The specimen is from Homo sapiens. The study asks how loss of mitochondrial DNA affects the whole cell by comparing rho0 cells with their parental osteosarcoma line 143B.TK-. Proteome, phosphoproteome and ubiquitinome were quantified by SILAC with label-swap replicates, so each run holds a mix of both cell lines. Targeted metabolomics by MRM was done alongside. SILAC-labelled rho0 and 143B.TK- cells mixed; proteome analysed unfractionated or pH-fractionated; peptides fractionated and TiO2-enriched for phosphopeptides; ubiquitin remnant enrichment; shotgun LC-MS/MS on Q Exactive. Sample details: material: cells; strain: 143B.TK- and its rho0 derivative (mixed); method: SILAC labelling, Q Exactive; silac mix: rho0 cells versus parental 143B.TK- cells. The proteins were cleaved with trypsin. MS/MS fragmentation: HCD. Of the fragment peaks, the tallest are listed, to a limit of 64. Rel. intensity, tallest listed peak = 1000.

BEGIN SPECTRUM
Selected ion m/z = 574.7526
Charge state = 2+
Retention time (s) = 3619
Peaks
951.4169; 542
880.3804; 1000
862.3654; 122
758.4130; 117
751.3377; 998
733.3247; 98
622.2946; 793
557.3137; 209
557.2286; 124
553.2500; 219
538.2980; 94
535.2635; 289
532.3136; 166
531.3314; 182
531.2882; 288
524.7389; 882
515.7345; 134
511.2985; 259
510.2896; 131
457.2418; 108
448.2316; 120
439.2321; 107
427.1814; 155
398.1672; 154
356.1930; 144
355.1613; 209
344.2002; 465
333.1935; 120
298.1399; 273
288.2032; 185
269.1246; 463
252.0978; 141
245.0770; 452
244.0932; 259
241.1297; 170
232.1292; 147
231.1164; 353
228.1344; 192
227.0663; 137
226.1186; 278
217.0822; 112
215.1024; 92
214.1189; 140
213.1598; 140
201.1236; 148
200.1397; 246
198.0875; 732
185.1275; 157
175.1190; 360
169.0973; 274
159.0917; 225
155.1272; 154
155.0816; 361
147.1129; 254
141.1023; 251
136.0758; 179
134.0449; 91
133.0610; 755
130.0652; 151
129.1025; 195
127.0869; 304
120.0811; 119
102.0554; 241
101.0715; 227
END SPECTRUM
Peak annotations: 102.0554: E immonium, 141.1023: PA-CO internal, 159.0917: W immonium, 169.0973: PA internal, 175.1190: y1, 198.0875: b2, 217.0822: ES internal, 241.1297: a3, 269.1246: b3, 298.1399: PAE internal, 398.1672: b4, 427.1814: PAEE internal, 448.2316: y3, 515.7345: y9-H2O^2, 524.7389: y9^2, 535.2635: y4, 622.2946: y5, 733.3247: y6-H2O, 751.3377: y6, 862.3654: y7-H2O, 880.3804: y7, 951.4169: y8
Peptide: [+43.0058]-GPAEESSSWR
Confidence: 0.99
Lower-ranked matches: nothing close
Modifications: carbamylation on the N-terminus
Chemical formula: C47H69N15O19
Mass error: +1.1 ppm
Intensity explained: 49%
Protein: Eukaryotic translation initiation factor 3 subunit A (EIF3A, Q14152)
Position in protein: 1251-1260
Taxon: Homo sapiens
Observed mass: 1147.491 Da
Stretches of unproven order: S8-W9